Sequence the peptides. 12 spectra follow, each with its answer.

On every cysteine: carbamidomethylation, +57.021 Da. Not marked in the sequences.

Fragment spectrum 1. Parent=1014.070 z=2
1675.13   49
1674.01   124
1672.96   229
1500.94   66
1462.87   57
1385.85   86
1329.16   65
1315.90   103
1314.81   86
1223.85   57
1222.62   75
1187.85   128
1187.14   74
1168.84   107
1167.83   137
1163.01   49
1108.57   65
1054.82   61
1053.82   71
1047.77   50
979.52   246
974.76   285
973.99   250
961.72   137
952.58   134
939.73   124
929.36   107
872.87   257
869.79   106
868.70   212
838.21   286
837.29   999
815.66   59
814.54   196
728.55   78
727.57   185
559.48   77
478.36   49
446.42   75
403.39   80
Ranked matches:
* VALAPNFFNNAPLVLALDK	99%
Theoretical neutral mass: 2026.1251 Da | Bonds covered: 10 of 18 | Residues the ladder does not order: V1-A2, P5-F7, P12-V14, A16-K19
Peaks accounted for: 446.42 y4; 559.48 y5; 837.29 y15++; 868.70 y8; 869.79 y8 iso1; 872.87 y16++; 929.36 y17++; 939.73 y9; 974.76 b9; 1053.82 y10; 1167.83 y11; 1168.84 y11 iso1; 1314.81 y12; 1672.96 y15; 1674.01 y15 iso1

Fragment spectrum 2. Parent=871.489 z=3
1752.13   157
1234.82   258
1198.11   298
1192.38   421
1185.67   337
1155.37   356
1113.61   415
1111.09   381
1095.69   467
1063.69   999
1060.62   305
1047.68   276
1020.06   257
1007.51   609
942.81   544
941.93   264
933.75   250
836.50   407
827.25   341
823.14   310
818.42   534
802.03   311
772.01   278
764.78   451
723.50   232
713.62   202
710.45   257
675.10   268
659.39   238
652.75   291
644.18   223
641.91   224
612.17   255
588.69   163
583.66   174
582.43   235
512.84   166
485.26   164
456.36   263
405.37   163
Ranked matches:
* TALALGADRAILVESAEELTSLAVAK	90%
Theoretical neutral mass: 2611.4432 Da | Bonds covered: 3 of 25 | Residues the ladder does not order: T1-D8, R9-A16, E17-V24, A25-K26
Peaks accounted for: 713.62 b8; 941.93 y18-H2O++ or y18-NH3++; 1047.68 b21-H2O++; 1060.62 y10; 1155.37 y23-H2O++; 1198.11 b24++

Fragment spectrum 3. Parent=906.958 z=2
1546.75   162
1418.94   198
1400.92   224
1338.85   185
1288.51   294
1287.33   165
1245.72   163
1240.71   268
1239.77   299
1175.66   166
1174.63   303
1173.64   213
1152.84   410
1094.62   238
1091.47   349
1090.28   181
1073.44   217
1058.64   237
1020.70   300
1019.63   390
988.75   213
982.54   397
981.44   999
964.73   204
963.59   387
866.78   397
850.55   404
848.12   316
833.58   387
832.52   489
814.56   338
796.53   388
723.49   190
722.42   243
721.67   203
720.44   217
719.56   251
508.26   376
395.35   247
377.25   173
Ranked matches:
* TISTQSTIMQTIIQM[Oxidation]T	90%
Theoretical neutral mass: 1811.9009 Da | Bonds covered: 7 of 15 | Residues the ladder does not order: T1-T7, T11-I12, M15-T16
Peaks accounted for: 377.25 y3-H2O; 395.35 y3; 508.26 y4; 719.56 b7; 722.42 y6; 814.56 b8-H2O; 832.52 b8; 850.55 y7; 963.59 b9; 964.73 b9 iso1; 981.44 y8; 982.54 y8 iso1; 1091.47 b10; 1094.62 y9; 1174.63 b11-H2O; 1400.92 b13-H2O; 1418.94 b13; 1546.75 b14

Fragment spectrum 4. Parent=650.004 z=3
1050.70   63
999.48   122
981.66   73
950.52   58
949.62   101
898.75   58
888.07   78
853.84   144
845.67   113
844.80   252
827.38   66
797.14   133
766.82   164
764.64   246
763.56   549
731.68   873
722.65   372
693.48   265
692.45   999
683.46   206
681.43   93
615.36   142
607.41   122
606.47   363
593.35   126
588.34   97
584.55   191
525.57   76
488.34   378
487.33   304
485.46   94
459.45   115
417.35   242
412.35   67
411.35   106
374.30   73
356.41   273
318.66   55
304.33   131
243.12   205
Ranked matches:
* LELMPVSQTWAGFAIER	99%
Theoretical neutral mass: 1946.9924 Da | Bonds covered: 11 of 16 | Residues the ladder does not order: L1-E2, P5-V6, S7-Q8, G12-F13, E16-R17
Peaks accounted for: 243.12 b2; 304.33 y2; 356.41 b3; 417.35 y3; 487.33 b4; 488.34 y4; 584.55 b5 or b10-H2O++; 593.35 b10++; 683.46 b6; 692.45 y6; 693.48 y6 iso1; 731.68 y13++; 763.56 y7; 764.64 y7 iso1; 766.82 b14++; 797.14 y14++; 853.84 y15++; 898.75 b8; 949.62 y8; 950.52 y8 iso1; 981.66 b9-H2O; 999.48 b9; 1050.70 y9

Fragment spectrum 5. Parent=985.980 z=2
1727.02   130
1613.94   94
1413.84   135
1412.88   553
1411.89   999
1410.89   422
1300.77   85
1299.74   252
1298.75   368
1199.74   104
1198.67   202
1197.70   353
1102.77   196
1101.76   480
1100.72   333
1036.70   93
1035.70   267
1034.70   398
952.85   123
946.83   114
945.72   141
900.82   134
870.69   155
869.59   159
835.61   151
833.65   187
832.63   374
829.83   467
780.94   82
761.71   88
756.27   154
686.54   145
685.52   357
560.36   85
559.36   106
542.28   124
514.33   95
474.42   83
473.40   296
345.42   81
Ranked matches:
* SEEDVLTYAMFPDIGRK	99%
Theoretical neutral mass: 1969.9455 Da | Bonds covered: 8 of 16 | Residues the ladder does not order: S1-D4, A9-M10, P12-D13, I14-K17
Peaks accounted for: 473.40 y4; 474.42 y4 iso1; 542.28 b5-H2O; 560.36 b5; 685.52 y6; 686.54 y6 iso1; 756.27 y13++; 832.63 y7; 833.65 y7 iso1; 1034.70 y9; 1035.70 y9 iso1; 1197.70 y10; 1198.67 y10 iso1; 1298.75 y11; 1299.74 y11 iso1; 1411.89 y12; 1412.88 y12 iso1

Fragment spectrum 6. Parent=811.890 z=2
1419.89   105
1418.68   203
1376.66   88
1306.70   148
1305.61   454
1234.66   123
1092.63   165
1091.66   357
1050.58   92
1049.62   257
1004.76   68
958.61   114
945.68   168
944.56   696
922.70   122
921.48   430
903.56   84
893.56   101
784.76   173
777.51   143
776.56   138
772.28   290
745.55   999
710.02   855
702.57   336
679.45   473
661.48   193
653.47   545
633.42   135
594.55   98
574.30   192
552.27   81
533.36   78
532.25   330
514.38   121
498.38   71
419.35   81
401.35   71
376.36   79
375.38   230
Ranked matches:
* GMTEIFELQNAALAD	99%
Theoretical neutral mass: 1621.7658 Da | Bonds covered: 8 of 14 | Residues the ladder does not order: G1-E4, E7-L8, N10-A11, A14-D15
Peaks accounted for: 401.35 b4-H2O; 419.35 b4; 514.38 b5-H2O; 532.25 b5; 533.36 b5 iso1; 574.30 y6; 661.48 b6-H2O; 679.45 b6; 702.57 y7; 893.56 a8; 903.56 b8-H2O; 921.48 b8; 944.56 y9; 945.68 y9 iso1; 1049.62 b9; 1050.58 b9 iso1; 1091.66 y10; 1092.63 y10 iso1; 1234.66 b11; 1305.61 b12; 1306.70 b12 iso1; 1418.68 b13

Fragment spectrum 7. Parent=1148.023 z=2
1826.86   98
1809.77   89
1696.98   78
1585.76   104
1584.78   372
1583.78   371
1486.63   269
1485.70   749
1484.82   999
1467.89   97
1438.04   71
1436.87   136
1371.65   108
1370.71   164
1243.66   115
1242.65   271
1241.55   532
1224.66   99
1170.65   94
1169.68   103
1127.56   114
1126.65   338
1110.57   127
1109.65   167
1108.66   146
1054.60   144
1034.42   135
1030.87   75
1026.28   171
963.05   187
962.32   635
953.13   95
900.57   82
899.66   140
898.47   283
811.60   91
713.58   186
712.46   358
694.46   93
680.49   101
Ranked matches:
* LDGSPELVNEDPMGEGWFFR	99%
Theoretical neutral mass: 2294.0314 Da | Bonds covered: 9 of 19 | Residues the ladder does not order: L1-S4, P5-E6, P12-M13, G14-W17, F18-R20
Peaks accounted for: 694.46 b7-H2O or y5-H2O; 712.46 y5 or b7; 811.60 b8; 898.47 y7; 899.66 y7 iso1; 953.13 y16-H2O++; 962.32 y16++; 1054.60 b10; 1108.66 y9-H2O; 1109.65 y9-NH3; 1110.57 y9-NH3 iso1; 1126.65 y9; 1127.56 y9 iso1; 1169.68 b11; 1170.65 b11 iso1; 1224.66 y10-NH3; 1241.55 y10; 1242.65 y10 iso1; 1370.71 y11; 1371.65 y11 iso1; 1484.82 y12; 1485.70 y12 iso1; 1583.78 y13; 1584.78 y13 iso1; 1696.98 y14; 1809.77 b17-NH3; 1826.86 b17

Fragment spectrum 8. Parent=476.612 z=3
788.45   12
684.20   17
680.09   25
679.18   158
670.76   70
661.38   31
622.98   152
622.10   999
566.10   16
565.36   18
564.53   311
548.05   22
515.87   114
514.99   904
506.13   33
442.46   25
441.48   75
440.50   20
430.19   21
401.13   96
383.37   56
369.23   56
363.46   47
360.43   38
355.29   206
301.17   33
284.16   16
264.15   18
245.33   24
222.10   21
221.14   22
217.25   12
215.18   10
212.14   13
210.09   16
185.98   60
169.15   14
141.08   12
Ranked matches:
* ANDVDLLSILAKR	90%
Theoretical neutral mass: 1426.8144 Da | Bonds covered: 4 of 12 | Residues the ladder does not order: V4-L6, L7-R13
Peaks accounted for: 185.98 b2; 301.17 b3; 401.13 y7++; 514.99 y9++ or b5; 564.53 y10++; 622.10 y11++; 679.18 y12++

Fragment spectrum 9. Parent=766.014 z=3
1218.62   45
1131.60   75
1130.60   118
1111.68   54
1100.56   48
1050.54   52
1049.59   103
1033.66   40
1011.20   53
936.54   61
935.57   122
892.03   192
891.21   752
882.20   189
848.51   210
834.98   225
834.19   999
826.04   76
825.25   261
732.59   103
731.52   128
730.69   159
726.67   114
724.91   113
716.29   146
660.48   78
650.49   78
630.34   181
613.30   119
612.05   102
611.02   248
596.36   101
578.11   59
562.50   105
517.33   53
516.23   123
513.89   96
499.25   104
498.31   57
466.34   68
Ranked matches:
* GGSSNINPQNMFNSPDGLGFDK	90%
Theoretical neutral mass: 2295.0226 Da | Bonds covered: 7 of 21 | Residues the ladder does not order: G1-I6, P8-M11, P15-L18, G19-K22
Peaks accounted for: 466.34 y4; 498.31 b6-H2O; 499.25 b6-NH3; 516.23 b6; 517.33 b6 iso1; 613.30 b7-NH3; 630.34 b7; 724.91 b14++; 834.19 y15++; 848.51 y8; 882.20 y16-H2O++; 891.21 y16++; 935.57 y9; 936.54 y9 iso1; 1049.59 y10; 1050.54 y10 iso1; 1100.56 b11

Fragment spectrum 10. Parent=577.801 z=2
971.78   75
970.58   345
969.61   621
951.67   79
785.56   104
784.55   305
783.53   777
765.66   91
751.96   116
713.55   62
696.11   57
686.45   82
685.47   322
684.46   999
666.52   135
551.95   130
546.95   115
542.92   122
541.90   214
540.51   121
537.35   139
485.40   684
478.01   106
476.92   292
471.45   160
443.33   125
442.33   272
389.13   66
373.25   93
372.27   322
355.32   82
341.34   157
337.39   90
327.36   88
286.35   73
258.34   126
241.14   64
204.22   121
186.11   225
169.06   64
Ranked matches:
* GQWVELTHGK	99%
Theoretical neutral mass: 1153.5880 Da | Bonds covered: 6 of 9 | Residues the ladder does not order: G1-Q2, E5-L6, G9-K10
Peaks accounted for: 169.06 b2-NH3; 186.11 b2; 204.22 y2; 341.34 y3; 355.32 b3-NH3; 372.27 b3; 373.25 b3 iso1; 442.33 y4; 471.45 b4; 485.40 y8++; 537.35 y5-H2O; 540.51 y9-H2O++; 666.52 y6-H2O; 684.46 y6; 685.47 y6 iso1; 713.55 b6; 783.53 y7; 784.55 y7 iso1; 969.61 y8; 970.58 y8 iso1

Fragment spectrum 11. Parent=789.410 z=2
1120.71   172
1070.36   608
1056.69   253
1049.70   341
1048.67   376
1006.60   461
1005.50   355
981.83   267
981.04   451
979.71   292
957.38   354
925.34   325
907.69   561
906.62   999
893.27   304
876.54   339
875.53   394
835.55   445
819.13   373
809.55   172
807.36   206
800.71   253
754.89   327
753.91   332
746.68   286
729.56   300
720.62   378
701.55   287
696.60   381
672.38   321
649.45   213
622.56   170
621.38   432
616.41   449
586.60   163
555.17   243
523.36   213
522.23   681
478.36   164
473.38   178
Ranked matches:
* LSDQEVADVVSFIR	90%
Theoretical neutral mass: 1576.8097 Da | Bonds covered: 6 of 13 | Residues the ladder does not order: L1-E5, S11-R14
Peaks accounted for: 522.23 y4; 523.36 y4 iso1; 555.17 b5-H2O; 621.38 y5; 622.56 y5 iso1; 672.38 b6; 720.62 y6; 835.55 y7; 906.62 y8; 907.69 y8 iso1; 957.38 b9; 1005.50 y9; 1056.69 b10

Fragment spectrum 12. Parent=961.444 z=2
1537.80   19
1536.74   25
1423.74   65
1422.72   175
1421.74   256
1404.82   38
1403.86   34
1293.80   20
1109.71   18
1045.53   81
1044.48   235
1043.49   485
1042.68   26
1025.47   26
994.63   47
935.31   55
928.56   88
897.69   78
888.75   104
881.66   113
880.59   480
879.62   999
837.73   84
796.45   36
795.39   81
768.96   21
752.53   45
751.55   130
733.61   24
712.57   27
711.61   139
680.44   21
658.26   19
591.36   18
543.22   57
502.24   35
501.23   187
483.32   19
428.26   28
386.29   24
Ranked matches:
* TFHDPSQDDPREAHAAK	90%
Theoretical neutral mass: 1920.8715 Da | Bonds covered: 7 of 16 | Residues the ladder does not order: T1-F2, P5-Q7, P10-A16
Peaks accounted for: 386.29 b3; 483.32 b4-H2O; 501.23 b4; 502.24 b4 iso1; 711.61 y13++; 768.96 y14++; 795.39 b7-H2O; 837.73 y15++; 879.62 y8; 880.59 y8 iso1; 888.75 b16++; 928.56 b8; 994.63 y9; 1025.47 b9-H2O; 1043.49 b9; 1044.48 b9 iso1; 1109.71 y10; 1403.86 y13-H2O; 1404.82 y13-NH3; 1421.74 y13; 1422.72 y13 iso1; 1536.74 y14; 1537.80 y14 iso1

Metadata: Proteolysis: trypsin. Which instrument? LTQ Orbitrap Velos. Fragment masses are of low resolution, good to about 0.5 m/z.